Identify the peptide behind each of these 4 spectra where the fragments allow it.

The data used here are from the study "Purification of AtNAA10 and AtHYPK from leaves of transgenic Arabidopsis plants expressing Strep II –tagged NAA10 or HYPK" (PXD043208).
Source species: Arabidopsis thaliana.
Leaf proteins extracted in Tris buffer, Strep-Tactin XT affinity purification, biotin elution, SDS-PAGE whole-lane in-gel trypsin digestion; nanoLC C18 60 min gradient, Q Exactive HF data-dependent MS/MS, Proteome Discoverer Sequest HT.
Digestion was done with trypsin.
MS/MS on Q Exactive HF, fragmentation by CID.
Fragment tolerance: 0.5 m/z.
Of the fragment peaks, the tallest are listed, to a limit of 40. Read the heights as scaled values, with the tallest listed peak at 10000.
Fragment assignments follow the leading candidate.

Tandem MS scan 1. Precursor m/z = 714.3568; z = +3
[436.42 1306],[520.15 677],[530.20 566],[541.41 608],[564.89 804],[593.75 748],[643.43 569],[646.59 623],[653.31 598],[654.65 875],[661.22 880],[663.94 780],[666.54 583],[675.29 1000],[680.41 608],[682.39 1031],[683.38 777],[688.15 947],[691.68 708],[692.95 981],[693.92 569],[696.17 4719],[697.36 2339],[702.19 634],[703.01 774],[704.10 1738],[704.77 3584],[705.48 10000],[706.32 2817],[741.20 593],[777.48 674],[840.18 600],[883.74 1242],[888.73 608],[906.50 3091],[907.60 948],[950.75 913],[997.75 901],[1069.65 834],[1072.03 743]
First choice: unassigned

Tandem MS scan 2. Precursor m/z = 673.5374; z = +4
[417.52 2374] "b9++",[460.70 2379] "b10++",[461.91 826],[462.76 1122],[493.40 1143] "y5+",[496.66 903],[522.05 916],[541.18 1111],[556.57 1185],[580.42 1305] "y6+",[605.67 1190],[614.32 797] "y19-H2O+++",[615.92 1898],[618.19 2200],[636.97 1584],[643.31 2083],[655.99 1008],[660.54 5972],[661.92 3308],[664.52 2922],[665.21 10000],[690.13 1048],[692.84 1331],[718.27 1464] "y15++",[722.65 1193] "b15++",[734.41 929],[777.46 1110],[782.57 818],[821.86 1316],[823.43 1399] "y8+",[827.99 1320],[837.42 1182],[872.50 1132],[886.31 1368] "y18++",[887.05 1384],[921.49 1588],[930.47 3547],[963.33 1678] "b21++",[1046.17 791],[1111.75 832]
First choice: GRHGSGSGHSSSYGQ[Deamidated]HGSGSGWSSSSGR, probability 75% / something else, probability 25%

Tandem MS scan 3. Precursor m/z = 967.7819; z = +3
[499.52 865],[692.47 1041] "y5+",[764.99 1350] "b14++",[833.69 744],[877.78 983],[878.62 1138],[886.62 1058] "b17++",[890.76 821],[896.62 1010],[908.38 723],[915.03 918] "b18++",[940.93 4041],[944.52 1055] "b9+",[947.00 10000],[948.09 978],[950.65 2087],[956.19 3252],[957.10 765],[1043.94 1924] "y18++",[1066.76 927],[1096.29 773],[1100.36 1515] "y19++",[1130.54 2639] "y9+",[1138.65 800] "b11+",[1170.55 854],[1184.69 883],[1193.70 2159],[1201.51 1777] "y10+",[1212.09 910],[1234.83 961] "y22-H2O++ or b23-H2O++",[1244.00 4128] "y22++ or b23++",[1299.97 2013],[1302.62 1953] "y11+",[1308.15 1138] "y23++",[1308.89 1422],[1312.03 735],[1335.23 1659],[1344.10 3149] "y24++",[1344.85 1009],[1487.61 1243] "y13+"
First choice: SQAETGEIKGHYLNATAGTC[Trioxidation]EEM[Oxidation]IKR, probability 60% / SQAETGEIKGHYLNATAGTC[Trioxidation]EEM[Oxidation]LKR, probability 25% / something else, probability 15%
I/L variants: identical fragment masses.

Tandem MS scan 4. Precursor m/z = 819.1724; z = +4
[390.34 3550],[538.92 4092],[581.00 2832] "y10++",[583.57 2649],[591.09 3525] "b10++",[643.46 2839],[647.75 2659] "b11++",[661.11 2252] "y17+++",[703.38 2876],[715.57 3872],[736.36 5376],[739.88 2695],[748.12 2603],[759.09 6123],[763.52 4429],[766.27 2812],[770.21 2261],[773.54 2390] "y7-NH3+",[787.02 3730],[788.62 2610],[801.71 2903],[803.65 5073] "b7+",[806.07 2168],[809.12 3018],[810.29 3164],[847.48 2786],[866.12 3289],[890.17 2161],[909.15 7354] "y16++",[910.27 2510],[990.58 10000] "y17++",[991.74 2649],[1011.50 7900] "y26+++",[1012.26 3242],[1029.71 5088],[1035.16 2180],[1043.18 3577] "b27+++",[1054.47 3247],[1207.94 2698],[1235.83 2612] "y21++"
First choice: IQVEHPVTEM[Oxidation]IYSVDLIEEQIRVAMGEK via the M+1 peak, probability 45% / something else, probability 55%